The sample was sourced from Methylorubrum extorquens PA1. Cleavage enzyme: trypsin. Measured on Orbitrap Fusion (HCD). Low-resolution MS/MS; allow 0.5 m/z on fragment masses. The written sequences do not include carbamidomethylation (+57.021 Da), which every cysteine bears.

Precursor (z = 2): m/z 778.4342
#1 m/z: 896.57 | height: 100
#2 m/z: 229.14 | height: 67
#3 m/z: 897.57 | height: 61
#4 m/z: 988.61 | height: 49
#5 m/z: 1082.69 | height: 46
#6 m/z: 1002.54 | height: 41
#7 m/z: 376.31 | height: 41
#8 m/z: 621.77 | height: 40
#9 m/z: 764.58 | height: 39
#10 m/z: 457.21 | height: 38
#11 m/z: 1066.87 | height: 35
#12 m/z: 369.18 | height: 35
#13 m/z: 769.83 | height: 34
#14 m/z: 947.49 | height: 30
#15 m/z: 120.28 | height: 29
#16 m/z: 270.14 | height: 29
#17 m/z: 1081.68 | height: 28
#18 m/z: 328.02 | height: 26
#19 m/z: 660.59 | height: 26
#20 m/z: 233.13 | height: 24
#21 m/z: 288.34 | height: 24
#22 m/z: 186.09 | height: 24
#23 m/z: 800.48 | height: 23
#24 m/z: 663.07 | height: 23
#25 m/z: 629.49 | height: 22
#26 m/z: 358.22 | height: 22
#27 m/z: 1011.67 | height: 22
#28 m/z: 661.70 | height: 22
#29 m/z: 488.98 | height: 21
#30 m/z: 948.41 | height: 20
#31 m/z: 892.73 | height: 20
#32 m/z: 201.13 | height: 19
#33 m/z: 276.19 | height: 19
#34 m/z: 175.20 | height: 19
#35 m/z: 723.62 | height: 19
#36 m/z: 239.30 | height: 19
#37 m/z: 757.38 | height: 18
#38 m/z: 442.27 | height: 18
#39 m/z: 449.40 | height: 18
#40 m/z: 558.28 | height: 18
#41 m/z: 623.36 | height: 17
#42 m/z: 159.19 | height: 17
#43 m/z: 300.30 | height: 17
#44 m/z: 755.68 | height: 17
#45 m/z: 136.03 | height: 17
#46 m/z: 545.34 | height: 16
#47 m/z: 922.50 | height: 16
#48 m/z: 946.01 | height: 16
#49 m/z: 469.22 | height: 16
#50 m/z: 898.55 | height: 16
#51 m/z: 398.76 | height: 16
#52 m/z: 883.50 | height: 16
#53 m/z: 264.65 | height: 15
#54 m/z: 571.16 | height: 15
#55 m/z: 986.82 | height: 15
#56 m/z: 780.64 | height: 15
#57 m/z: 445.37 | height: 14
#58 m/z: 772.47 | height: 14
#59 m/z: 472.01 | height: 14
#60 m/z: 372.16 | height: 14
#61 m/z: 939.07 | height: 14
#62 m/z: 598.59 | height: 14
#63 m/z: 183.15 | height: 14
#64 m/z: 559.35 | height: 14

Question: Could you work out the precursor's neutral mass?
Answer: 1554.854 Da = 2 × (m/z − 1.00728).

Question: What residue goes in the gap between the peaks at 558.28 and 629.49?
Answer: The step is 71.21; alanine (A) has residue mass 71.04 and matches it.

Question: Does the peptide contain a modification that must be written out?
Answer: No.

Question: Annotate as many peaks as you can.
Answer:
mz,ion
175.20,y1
558.28,y5
629.49,y6
896.57,y9
1081.68,y11
229.14,b2
376.31,b3
757.38,b7
358.22,b3-H2O
201.13,a2
800.48,a8
769.83,parent-H2O 2+
120.28,F immonium
897.57,y9 13C

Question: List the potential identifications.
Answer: EVFVANPAVANAVVR
Confidence: high, 99%
Alternatives: -

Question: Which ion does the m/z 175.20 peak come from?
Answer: m/z: 175.20 | Ion: y1 | Description: the last residue (R), charge 1+

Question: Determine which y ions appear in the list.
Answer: y1, y5, y6, y9 and y11.

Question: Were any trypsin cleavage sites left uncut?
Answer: Missed sites: 0.